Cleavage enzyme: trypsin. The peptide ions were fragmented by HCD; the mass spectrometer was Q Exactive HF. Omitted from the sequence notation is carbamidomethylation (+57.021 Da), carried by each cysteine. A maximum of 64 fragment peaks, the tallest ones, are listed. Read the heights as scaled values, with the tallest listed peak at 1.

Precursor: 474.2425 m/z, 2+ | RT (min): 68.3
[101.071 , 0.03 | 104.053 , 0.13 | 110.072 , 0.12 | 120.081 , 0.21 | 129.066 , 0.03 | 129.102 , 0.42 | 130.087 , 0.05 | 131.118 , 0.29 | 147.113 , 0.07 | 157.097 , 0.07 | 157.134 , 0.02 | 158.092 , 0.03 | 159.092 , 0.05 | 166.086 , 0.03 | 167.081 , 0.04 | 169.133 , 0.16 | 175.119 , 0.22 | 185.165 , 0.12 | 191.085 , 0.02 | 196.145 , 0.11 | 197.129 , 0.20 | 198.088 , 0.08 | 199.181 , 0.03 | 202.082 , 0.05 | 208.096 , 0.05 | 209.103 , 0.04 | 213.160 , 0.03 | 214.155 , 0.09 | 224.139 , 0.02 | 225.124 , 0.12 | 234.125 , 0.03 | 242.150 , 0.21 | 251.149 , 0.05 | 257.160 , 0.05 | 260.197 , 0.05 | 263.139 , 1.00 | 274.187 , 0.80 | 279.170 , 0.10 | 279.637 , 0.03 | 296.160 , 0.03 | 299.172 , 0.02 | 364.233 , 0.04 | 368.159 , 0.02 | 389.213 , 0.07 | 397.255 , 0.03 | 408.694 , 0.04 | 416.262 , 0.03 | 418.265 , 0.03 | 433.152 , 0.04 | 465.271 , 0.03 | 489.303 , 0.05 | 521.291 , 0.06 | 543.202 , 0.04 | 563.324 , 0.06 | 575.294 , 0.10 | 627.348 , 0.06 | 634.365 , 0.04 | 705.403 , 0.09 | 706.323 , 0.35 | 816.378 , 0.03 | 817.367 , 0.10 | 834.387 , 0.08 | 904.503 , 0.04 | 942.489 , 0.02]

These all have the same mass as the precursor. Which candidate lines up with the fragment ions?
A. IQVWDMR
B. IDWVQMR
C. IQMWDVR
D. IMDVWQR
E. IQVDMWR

It's C: IQMWDVR.

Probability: 99%
Peaks accounted for: 101.071 [imm Q], 104.053 [imm M], 158.092 [y(1)-NH3+], 159.092 [imm W], 175.119 [y(1)+], 214.155 [a(2)+], 224.139 [b(2)-H2O+], 225.124 [b(2)-NH3+], 242.150 [b(2)+], 257.160 [y(2)-NH3+], 274.187 [y(2)+], 279.637 [y(4)-NH3++], 389.213 [y(3)+], 408.694 [y(6)-H2O++], 433.152 [int MWD], 575.294 [y(4)+], 816.378 [y(6)-H2O+], 817.367 [y(6)-NH3+], 834.387 [y(6)+]